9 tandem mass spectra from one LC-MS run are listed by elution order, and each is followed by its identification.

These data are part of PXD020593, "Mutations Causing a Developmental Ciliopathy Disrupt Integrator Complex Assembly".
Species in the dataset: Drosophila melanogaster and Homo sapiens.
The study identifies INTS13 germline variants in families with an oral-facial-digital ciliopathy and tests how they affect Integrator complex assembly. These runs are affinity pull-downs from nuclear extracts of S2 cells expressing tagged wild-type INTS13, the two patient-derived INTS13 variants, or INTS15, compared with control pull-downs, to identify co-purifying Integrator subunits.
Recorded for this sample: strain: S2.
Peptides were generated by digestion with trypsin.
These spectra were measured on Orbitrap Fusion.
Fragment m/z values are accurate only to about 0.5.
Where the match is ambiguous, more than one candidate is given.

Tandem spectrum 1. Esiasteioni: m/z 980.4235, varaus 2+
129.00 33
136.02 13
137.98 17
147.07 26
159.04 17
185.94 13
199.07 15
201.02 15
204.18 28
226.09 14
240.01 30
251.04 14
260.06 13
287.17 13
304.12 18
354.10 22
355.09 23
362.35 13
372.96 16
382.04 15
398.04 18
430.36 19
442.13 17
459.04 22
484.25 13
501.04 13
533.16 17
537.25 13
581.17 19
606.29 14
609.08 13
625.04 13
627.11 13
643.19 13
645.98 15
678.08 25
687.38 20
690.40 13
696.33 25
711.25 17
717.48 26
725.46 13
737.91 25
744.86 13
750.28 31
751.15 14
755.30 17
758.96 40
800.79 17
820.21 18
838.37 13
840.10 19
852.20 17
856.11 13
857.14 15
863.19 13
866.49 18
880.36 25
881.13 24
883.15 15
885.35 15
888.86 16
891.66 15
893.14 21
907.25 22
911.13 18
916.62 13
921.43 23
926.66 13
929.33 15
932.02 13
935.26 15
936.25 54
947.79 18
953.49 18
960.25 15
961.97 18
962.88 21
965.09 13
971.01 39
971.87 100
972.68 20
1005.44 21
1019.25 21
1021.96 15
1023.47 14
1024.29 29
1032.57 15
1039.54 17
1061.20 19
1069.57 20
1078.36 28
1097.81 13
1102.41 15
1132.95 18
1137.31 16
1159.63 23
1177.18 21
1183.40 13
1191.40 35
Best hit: EENAHDSQLWAC(+57.02)TWGR (0.98)
Theoretical neutral mass: 1958.8330 Da
Backbone bonds with an ion: 7 of 15
Fragment annotation: y6 750.28; y7 936.25; y11++ 690.40; y12++ 758.96; b3 372.96; b5 581.17; b6 696.33; b8 911.13; b9 1024.29; b3-H2O 355.09; b6-H2O 678.08; a7 755.30; p-H2O++ 971.01; Imm-W 159.04; y6 isotope 751.15

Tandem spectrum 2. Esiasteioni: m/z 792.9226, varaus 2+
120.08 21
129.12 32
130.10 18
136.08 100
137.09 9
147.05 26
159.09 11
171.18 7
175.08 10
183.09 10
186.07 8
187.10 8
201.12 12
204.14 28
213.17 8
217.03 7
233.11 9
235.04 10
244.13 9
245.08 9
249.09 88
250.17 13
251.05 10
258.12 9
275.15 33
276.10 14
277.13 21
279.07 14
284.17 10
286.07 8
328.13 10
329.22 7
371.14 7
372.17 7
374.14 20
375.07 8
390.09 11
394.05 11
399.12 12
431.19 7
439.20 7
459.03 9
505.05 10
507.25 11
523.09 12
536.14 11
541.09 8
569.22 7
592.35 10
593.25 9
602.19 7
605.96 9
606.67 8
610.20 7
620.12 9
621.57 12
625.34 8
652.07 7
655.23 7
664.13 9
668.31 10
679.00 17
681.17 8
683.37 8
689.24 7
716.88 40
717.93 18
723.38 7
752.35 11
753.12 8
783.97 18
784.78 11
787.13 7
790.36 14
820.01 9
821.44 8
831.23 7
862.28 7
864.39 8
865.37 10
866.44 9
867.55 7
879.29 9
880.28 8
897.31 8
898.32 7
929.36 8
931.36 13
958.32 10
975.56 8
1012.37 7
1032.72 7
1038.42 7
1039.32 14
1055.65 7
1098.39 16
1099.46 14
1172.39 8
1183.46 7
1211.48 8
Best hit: LDDSVREPWIVAGK (0.99)
Theoretical neutral mass: 1583.8308 Da
Backbone bonds with an ion: 8 of 13
Fragment annotation: y1 147.05; y2 204.14; y3 275.15; y4 374.14; y9 1055.65; y12++ 679.00; b4 431.19; b9 1098.39; b10 1211.48; y1-H2O 129.12; y2-H2O 186.07; y3-NH3 258.12; y9-NH3 1038.42; b6-H2O 668.31; a2 201.12; p-H2O++ 783.97; Imm-W 159.09

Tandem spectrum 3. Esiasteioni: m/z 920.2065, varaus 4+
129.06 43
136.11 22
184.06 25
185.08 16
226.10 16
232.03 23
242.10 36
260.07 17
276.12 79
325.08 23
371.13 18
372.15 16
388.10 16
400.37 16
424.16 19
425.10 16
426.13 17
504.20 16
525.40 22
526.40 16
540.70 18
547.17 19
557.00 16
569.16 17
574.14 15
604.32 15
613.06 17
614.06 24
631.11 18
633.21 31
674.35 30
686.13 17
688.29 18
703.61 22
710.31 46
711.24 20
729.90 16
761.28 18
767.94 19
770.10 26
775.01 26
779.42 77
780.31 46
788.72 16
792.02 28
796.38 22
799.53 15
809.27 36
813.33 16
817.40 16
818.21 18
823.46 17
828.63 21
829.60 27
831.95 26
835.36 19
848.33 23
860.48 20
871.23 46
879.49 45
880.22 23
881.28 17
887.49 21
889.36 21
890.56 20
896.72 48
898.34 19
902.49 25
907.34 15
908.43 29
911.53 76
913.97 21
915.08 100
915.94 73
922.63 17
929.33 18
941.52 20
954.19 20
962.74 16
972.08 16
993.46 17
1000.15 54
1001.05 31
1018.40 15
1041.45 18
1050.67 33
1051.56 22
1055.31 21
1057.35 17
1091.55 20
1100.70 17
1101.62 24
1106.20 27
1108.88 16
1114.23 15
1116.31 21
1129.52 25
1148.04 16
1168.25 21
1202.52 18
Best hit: QMQSEVDKQMAGGSTTGLATVPLSLEEKQEIDTR (0.99)
Theoretical neutral mass: 3676.7924 Da
Backbone bonds with an ion: 17 of 33
Fragment annotation: y2 276.12; y4 504.20; y5 633.21; y6 761.28; y7 889.36; y8 1018.40; y11++ 674.35; y13++ 779.42; y15++ 879.49; y16++ 915.08; y18++ 1000.15; y19++ 1050.67; y26+++ 911.53; b2 260.07; b3 388.10; b5 604.32; b7 818.21; b2-H2O 242.10; b3-NH3 371.13; a2 232.03

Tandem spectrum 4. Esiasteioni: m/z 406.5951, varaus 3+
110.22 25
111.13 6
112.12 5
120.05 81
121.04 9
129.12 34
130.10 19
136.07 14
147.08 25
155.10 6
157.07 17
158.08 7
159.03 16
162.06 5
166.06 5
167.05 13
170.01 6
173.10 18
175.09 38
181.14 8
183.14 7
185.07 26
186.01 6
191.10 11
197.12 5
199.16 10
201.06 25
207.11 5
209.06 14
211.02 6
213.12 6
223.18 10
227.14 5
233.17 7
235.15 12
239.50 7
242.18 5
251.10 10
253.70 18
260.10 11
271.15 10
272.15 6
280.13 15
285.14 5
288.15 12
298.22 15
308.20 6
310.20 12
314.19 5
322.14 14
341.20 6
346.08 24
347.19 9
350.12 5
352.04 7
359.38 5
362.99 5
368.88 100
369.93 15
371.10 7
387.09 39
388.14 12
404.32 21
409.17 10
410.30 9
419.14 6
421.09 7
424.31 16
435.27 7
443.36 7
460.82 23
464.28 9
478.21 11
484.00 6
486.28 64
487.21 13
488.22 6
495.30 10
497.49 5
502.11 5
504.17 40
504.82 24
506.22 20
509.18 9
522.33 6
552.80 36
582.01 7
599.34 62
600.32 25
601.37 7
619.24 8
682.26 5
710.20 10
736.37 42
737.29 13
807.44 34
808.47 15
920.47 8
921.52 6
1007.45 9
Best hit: IPSLAHLVVLR (0.99)
Theoretical neutral mass: 1216.7656 Da
Backbone bonds with an ion: 10 of 10
Fragment annotation: y1 175.09; y2 288.15; y3 387.09; y4 486.28; y5 599.34; y6 736.37; y6++ 368.88; y7 807.44; y7++ 404.32; y8 920.47; y8++ 460.82; y9 1007.45; y9++ 504.17; y10++ 552.80; b2 211.02; b3 298.22; b6 619.24; b6++ 310.20; b10++ 522.33; y1-H2O 157.07; y2-NH3 271.15; b3-H2O 280.13; a2 183.14; y3 isotope 388.14; y4 isotope 487.21; y5 isotope 600.32; y6 isotope 737.29; y7 isotope 808.47; y8 isotope 921.52

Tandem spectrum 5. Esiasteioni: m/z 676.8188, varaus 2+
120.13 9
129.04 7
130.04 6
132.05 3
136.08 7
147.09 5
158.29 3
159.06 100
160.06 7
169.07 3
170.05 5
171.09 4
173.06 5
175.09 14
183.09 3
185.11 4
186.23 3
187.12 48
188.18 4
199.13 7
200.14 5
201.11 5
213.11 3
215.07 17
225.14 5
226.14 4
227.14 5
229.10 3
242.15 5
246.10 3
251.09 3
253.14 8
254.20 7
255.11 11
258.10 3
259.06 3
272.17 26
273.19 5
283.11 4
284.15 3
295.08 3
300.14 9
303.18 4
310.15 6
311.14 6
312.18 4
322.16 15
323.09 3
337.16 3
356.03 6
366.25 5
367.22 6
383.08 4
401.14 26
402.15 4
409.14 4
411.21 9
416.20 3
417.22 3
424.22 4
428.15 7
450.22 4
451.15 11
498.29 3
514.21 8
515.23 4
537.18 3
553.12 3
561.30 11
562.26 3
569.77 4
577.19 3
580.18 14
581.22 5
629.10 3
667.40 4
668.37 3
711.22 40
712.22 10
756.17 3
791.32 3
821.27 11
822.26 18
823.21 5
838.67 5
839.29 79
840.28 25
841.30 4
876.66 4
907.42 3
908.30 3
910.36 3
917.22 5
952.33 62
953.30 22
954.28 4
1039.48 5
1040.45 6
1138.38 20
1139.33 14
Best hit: DVWLQMEEFR (0.99)
Theoretical neutral mass: 1351.6231 Da
Backbone bonds with an ion: 8 of 9
Fragment annotation: y1 175.09; y2 322.16; y3 451.15; y4 580.18; y5 711.22; y6 839.29; y7 952.33; y8 1138.38; b2 215.07; b3 401.14; b4 514.21; y6-H2O 821.27; y6-NH3 822.26; y6-H2O++ 411.21; b3-H2O 383.08; b6-NH3 756.17; a2 187.12; Imm-F 120.13; Imm-W 159.06; b3 isotope 402.15; b4 isotope 515.23; y4 isotope 581.22; y5 isotope 712.22; y6-NH3 isotope 823.21; y6 isotope 840.28; y7 isotope 953.30; y8 isotope 1139.33

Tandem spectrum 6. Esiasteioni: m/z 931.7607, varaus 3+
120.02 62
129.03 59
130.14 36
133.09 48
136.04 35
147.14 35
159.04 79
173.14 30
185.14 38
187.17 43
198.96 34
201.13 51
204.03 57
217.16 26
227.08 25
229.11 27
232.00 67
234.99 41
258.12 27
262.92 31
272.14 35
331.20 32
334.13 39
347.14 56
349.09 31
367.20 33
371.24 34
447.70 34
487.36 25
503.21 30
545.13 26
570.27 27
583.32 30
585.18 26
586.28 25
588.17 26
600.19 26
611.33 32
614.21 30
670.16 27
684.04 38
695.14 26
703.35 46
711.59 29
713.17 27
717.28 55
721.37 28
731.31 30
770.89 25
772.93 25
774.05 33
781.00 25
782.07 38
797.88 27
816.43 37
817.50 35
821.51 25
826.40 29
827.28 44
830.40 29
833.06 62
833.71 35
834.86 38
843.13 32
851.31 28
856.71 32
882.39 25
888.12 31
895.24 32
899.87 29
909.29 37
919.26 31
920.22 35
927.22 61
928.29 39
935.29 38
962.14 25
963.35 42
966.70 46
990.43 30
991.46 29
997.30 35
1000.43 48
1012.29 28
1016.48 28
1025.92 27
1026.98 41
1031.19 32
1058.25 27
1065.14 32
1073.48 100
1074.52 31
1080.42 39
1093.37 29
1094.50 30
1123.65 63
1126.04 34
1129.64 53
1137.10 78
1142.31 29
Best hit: C(+57.02)ADTTVFEWHPNGEWFVTATTAPR (0.99)
Theoretical neutral mass: 2792.2653 Da
Backbone bonds with an ion: 11 of 23
Fragment annotation: y2 272.14; y5 545.13; y7 717.28; y8 816.43; y9 963.35; y14++ 774.05; y16++ 935.29; y17++ 1000.43; y18++ 1073.48; b2 232.00; b3 347.14; a1 133.09; a2 204.03; Imm-F 120.02; Imm-W 159.04

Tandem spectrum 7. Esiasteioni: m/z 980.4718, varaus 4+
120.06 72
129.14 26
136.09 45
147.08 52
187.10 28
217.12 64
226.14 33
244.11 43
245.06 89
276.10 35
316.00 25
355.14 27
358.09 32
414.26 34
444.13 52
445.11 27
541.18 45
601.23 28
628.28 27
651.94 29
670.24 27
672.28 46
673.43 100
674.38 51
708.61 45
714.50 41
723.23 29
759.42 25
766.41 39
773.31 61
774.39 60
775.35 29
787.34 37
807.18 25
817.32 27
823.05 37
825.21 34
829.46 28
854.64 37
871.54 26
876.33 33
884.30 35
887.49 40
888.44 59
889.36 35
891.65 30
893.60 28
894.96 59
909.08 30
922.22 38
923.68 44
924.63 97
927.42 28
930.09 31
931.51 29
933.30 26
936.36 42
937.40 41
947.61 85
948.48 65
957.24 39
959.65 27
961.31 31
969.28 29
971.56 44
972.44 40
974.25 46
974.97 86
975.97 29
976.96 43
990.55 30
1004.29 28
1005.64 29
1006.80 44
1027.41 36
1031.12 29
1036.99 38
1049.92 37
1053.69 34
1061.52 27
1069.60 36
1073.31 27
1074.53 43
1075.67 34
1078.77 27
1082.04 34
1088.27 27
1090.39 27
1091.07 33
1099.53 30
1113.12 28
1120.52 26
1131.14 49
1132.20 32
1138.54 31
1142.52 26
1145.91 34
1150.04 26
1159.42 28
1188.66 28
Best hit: MLIASC(+57.02)QHNC(+57.02)SNEILSITAMLSVPQC(+57.02)FVRPNEAK (0.99)
Theoretical neutral mass: 3917.8719 Da
Backbone bonds with an ion: 10 of 33
Fragment annotation: y1 147.08; y6 714.50; y9 1120.52; y17++ 974.97; y18++ 1031.12; y19++ 1074.53; y20++ 1131.14; b2 245.06; b11++ 651.94; b16++ 930.09; b18++ 1036.99; y1-H2O 129.14; a2 217.12; Imm-F 120.06

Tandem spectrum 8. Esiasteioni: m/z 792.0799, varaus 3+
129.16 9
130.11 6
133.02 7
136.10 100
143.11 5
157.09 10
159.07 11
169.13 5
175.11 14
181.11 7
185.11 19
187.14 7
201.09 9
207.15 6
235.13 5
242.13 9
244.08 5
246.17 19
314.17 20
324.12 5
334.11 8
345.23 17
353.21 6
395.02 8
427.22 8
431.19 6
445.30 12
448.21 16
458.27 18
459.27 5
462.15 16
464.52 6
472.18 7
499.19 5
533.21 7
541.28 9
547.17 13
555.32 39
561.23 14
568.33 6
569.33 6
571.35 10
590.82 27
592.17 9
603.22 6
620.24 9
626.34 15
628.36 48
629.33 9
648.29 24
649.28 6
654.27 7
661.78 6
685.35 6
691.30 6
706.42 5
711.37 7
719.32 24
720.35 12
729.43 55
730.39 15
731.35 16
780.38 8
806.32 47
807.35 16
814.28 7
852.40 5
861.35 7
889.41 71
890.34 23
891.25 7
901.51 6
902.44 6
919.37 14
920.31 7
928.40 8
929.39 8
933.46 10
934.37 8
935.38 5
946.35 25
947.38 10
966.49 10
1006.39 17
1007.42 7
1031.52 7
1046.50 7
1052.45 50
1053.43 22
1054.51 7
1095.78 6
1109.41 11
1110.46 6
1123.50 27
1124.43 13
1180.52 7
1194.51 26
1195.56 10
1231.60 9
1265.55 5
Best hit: YGIQVGLTNYAAAYC(+57.02)TGLLVAR (0.99)
Theoretical neutral mass: 2373.2151 Da
Backbone bonds with an ion: 17 of 21
Fragment annotation: y1 175.11; y2 246.17; y3 345.23; y4 458.27; y5 571.35; y6 628.36; y7 729.43; y8 889.41; y8++ 445.30; y9 1052.45; y10 1123.50; y11 1194.51; y12 1265.55; b3 334.11; b4 462.15; b5 561.23; b7 731.35; b9 946.35; b10 1109.41; b10++ 555.32; b11 1180.52; b11++ 590.82; b12++ 626.34; b13++ 661.78; b17++ 902.44; y1-H2O 157.09; y7-H2O 711.37; b9-H2O 928.40; a5 533.21; Imm-Y 136.10; y4 isotope 459.27; y6 isotope 629.33; y7 isotope 730.39; y8 isotope 890.34; b9 isotope 947.38; y9 isotope 1053.43; b10 isotope 1110.46; y10 isotope 1124.43; y11 isotope 1195.56

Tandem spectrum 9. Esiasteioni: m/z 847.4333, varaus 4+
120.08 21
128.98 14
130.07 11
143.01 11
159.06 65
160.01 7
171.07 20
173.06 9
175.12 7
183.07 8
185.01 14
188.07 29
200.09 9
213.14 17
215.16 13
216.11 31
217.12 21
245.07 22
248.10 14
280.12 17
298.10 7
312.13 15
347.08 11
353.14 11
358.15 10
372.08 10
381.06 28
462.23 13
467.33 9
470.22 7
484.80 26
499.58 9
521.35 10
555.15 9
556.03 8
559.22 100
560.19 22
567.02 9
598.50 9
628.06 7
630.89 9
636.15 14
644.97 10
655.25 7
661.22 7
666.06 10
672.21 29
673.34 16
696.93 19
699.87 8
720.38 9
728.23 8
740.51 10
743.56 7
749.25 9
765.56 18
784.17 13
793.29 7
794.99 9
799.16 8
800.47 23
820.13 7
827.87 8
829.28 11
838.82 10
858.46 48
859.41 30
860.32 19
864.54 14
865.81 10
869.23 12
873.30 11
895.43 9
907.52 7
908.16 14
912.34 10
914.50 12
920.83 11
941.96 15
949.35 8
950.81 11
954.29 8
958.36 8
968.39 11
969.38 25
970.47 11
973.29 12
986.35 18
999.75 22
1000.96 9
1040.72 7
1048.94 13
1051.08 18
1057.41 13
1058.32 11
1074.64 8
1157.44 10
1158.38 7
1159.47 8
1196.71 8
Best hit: NTPFLYDLVMTHALEWPSLTAQWLPDVTK (0.90)
Theoretical neutral mass: 3385.7057 Da
Backbone bonds with an ion: 11 of 28
Fragment annotation: y2 248.10; y3 347.08; y4 462.23; y5 559.22; y6 672.21; y7 858.46; y8 986.35; y9 1057.41; y13++ 728.23; b2 216.11; b15++ 873.30; y6-NH3 655.25; b5-H2O 555.15; a2 188.07; Imm-F 120.08; Imm-W 159.06; y5 isotope 560.19; y6 isotope 673.34; y7 isotope 859.41; y9 isotope 1058.32